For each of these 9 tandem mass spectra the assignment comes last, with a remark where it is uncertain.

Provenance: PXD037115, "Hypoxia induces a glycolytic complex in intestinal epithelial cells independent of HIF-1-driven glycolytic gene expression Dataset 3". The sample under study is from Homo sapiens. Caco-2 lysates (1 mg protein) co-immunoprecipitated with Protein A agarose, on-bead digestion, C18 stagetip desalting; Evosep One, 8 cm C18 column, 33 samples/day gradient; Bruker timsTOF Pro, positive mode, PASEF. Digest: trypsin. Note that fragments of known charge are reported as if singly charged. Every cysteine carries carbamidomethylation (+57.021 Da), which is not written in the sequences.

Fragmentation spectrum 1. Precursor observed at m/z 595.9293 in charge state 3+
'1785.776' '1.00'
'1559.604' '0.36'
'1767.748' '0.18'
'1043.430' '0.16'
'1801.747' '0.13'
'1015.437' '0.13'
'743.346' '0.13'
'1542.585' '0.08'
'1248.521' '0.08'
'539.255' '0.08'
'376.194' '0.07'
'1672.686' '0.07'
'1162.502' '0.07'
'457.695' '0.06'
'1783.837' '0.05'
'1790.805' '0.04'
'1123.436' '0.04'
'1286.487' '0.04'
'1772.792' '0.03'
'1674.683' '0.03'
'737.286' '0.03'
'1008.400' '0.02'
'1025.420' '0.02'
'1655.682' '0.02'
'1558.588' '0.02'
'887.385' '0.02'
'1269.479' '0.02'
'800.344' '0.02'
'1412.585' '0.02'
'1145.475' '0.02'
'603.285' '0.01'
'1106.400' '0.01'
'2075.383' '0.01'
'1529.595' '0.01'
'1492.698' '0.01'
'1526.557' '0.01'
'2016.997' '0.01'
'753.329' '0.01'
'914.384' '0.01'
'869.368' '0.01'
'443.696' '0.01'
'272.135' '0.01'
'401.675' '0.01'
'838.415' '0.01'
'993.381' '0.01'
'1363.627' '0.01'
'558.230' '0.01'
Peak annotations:
mz,ion
1785.78,prec
1559.60,y12
1043.43,b8
1015.44,a8
743.35,y6
1542.59,y12-NH3
539.26,y4
376.19,y3
1672.69,y13
1123.44,y9
1286.49,y10
1008.40,y8
1025.42,b8-H2O
1655.68,y13-NH3
1269.48,y10-NH3
1106.40,y9-NH3
272.14,y2-NH3
558.23,y13+++
Plausible peptides:
1. LISWYDNEFGYSNR, carrying a sodium ion in place of a proton (+21.982 Da) at an undetermined site - 0.90
Protein match: Glyceraldehyde-3-phosphate dehydrogenase (GAPDH, P04406)
Residues: 310-323
Organism: Homo sapiens
Observed mass: 1784.766 Da

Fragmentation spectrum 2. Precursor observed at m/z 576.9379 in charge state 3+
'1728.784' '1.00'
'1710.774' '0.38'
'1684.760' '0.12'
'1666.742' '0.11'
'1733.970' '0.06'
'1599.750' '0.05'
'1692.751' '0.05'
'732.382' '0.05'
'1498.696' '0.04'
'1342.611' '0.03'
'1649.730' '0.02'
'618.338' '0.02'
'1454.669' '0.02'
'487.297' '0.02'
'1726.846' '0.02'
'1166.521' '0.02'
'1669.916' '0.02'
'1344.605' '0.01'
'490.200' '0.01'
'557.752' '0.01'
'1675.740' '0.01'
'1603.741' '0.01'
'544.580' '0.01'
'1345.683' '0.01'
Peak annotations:
mz,ion
1728.78,prec
1599.75,y14
732.38,y6
1498.70,y13
1342.61,y11
618.34,y5
487.30,y4
Plausible peptides:
1. ETGVDLTKDNMALQR plus a potassium ion in place of a proton (+37.956 Da), site not determined - 0.40
Observed mass: 1727.792 Da

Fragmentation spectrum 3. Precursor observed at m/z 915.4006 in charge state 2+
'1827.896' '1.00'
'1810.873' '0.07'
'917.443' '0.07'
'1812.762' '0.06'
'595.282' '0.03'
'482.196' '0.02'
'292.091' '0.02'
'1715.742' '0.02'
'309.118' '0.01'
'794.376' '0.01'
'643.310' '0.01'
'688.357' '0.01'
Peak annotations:
mz,ion
292.09,b3-NH3
1715.74,y14
309.12,b3
643.31,y5
Plausible peptides:
1. NPD[-18.0106]DITQEEYGEFYK - 0.20
2. NPDDIT[-18.0106]QEEYGEFYK - 0.10
The peaks do not settle the modification site.
Observed mass: 1828.787 Da

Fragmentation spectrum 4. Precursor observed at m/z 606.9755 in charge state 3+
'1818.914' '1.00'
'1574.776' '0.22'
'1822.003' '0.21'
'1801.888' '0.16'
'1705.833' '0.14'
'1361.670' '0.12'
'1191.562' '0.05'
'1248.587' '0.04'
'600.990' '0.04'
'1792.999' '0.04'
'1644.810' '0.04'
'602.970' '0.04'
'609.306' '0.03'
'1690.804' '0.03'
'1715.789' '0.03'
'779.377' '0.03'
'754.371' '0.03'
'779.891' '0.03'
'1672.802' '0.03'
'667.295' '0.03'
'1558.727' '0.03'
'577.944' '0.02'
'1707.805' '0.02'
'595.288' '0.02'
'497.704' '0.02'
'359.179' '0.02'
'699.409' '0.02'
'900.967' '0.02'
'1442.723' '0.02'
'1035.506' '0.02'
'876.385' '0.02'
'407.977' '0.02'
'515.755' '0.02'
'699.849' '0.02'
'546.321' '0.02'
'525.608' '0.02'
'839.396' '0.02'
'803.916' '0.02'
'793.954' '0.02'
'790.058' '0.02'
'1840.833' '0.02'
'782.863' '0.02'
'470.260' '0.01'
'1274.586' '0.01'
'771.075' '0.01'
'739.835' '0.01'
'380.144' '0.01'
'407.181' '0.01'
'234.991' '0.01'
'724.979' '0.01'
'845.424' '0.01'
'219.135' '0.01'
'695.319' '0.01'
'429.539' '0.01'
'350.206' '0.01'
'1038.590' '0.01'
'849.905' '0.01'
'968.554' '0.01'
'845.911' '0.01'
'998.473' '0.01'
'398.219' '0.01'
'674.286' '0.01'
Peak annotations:
mz,ion
1818.91,prec
1574.78,y14
1705.83,y15
1361.67,y12
1191.56,y10
1248.59,y11
1644.81,a15
779.38,y14-NH3++
1672.80,b15
359.18,b3
699.41,y6
1442.72,y13-H2O
350.21,y6++
Plausible peptides:
1. IMNVIGEPIDERGPIK plus a calcium ion in place of two protons (+37.947 Da), site not determined - 0.90
Protein match: ATP synthase F(1) complex subunit beta, mitochondrial (ATP5F1B, P06576)
Residues: 144-159
Organism: Homo sapiens
Observed mass: 1817.905 Da

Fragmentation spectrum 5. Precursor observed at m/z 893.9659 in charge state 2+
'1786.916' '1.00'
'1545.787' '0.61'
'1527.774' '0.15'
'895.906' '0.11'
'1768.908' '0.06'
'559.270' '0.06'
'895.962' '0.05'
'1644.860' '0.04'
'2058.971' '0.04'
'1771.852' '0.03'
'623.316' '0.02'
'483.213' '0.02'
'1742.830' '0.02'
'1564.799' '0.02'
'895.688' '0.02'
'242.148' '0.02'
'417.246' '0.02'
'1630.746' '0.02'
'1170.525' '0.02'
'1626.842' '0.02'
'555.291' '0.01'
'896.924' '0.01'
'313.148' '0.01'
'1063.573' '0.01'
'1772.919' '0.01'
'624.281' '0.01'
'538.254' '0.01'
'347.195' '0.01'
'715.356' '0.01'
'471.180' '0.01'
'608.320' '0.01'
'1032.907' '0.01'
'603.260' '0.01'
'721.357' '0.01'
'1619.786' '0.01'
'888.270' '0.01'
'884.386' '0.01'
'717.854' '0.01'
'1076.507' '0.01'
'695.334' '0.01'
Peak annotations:
mz,ion
1545.79,y15
1527.77,y15-H2O
1644.86,y16
623.32,b8
242.15,b3
417.25,y3
1626.84,y16-H2O
1063.57,y9
Plausible peptides:
1. AAVPS[-18.0106]GASTGIYEALELR - 0.15
2. AAVPSGAS[-18.0106]TGIYEALELR - 0.10
3. AAVPSGAST[-18.0106]GIYEALELR - 0.10
The peaks do not settle the modification site.
Observed mass: 1785.917 Da

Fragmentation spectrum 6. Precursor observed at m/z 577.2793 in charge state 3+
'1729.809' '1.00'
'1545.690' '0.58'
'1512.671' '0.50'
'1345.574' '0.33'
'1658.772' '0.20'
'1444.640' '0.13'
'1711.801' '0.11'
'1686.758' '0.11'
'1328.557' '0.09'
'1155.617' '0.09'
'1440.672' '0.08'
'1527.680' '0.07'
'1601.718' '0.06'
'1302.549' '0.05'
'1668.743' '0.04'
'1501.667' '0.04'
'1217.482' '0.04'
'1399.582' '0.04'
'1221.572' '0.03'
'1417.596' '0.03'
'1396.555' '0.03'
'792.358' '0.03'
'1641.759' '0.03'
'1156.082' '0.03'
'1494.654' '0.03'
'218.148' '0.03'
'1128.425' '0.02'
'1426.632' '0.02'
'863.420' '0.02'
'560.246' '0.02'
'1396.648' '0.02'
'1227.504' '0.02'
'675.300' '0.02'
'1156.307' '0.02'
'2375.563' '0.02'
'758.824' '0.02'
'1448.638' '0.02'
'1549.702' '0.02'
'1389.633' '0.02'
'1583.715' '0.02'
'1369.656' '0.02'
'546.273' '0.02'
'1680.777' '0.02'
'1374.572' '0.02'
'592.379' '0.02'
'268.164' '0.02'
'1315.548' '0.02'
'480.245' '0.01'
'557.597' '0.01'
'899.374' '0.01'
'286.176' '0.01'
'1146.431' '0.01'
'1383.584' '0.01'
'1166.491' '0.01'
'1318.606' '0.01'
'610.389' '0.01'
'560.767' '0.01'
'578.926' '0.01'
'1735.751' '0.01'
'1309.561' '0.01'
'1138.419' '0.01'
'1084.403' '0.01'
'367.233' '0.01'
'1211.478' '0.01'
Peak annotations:
mz,ion
1729.81,prec
1545.69,y13
1512.67,b13
1345.57,y11
1658.77,y14
1444.64,y12
1328.56,y11-NH3
1527.68,y13-H2O
1641.76,y14-NH3
1494.65,b13-H2O
218.15,y2
1426.63,y12-H2O
863.42,b8
1583.72,b14
268.16,b3-H2O
480.25,y4
286.18,b3
367.23,b4-H2O
Plausible peptides:
1. ALTVPELTQQMFDAK plus a potassium ion in place of a proton (+37.956 Da), site not determined - 0.90
Observed mass: 1728.816 Da

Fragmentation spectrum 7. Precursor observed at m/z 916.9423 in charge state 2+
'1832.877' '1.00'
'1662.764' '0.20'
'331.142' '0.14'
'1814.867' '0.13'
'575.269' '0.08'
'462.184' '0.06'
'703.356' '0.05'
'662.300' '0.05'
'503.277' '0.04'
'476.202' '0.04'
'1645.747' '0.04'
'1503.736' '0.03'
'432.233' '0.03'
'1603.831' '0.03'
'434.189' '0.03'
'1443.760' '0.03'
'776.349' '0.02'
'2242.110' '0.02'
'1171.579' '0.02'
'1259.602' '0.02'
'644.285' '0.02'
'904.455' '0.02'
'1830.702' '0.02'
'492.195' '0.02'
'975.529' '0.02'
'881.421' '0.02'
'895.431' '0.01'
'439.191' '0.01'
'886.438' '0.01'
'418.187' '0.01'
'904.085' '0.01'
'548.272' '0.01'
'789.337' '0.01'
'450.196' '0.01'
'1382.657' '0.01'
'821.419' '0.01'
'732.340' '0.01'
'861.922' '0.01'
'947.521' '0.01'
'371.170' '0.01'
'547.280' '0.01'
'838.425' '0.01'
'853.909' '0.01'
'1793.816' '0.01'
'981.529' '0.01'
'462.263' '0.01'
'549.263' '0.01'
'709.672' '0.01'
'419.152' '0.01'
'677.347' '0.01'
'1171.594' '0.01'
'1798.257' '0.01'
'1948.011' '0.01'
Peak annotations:
mz,ion
1832.88,prec
1662.76,y15
331.14,b3
575.27,b5
462.18,b4
703.36,y6
662.30,b6
503.28,y4
1645.75,y15-NH3
432.23,y3
434.19,a4
776.35,b7
1171.58,y11
644.29,b6-H2O
492.20,int CMLS
881.42,y16++
677.35,y13-H2O++
Plausible peptides:
1. AVCMLSNTT[-18.0106]AVAEAWAR - 0.45
2. AVCMLSNT[-18.0106]TAVAEAWAR - 0.40
The peaks do not settle the modification site.
Protein match: Tubulin alpha-1C chain (TUBA1C, Q9BQE3)
Residues: 374-390
Organism: Homo sapiens
Observed mass: 1831.870 Da

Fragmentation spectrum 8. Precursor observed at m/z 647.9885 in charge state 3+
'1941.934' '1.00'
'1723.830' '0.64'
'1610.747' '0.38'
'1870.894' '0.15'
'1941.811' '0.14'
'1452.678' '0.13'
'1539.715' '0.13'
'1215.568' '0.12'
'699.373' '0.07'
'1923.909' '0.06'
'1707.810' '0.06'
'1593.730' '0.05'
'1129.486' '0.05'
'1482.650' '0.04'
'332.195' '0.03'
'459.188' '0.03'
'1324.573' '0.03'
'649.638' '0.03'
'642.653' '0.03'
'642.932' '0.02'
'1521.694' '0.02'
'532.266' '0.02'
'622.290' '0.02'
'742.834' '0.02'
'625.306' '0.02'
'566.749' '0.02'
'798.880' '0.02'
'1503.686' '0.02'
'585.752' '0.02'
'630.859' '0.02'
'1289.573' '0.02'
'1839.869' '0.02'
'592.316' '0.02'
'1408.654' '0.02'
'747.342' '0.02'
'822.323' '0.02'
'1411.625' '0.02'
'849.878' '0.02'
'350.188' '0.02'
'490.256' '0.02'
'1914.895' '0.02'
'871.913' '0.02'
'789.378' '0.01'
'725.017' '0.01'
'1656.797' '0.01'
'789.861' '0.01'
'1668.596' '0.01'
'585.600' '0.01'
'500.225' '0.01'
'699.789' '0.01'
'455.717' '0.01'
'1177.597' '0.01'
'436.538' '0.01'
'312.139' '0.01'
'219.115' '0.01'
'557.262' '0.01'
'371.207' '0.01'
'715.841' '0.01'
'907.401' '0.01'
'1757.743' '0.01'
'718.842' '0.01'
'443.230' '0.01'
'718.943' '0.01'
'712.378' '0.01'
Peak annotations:
mz,ion
1941.93,prec
1723.83,y16
1610.75,y15
1870.89,y17
1452.68,y13
1539.72,y14
699.37,y7
1593.73,y15-NH3
332.20,b3
1521.69,y14-H2O
350.19,y7++
Plausible peptides:
1. AFLASPEYVNLPINGNGK with a potassium ion in place of a proton (+37.956 Da) (unlocalised) - 0.40
Observed mass: 1940.944 Da

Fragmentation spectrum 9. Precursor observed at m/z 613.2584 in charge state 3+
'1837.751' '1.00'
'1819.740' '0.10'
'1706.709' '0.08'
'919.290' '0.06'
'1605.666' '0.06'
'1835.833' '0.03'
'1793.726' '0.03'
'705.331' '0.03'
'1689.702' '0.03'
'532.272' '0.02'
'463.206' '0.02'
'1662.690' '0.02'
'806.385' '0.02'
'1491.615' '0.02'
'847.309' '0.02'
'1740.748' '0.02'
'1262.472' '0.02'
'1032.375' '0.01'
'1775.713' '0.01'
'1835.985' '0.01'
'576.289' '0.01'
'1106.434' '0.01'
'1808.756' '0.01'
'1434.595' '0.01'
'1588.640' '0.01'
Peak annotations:
mz,ion
1837.75,prec
1706.71,y15
919.29,b9
1605.67,y14
705.33,y5
1689.70,y15-NH3
463.21,y3
806.39,y6
1491.62,y13
1262.47,b12
1032.38,b10
576.29,y4
1434.60,y12
1588.64,y14-NH3
Plausible peptides:
1. MTNGFSGADLTEICQR with a potassium ion in place of a proton (+37.956 Da) (unlocalised) - 0.90
Protein match: Transitional endoplasmic reticulum ATPase (VCP, P55072)
Residues: 678-693
Organism: Homo sapiens
Observed mass: 1836.753 Da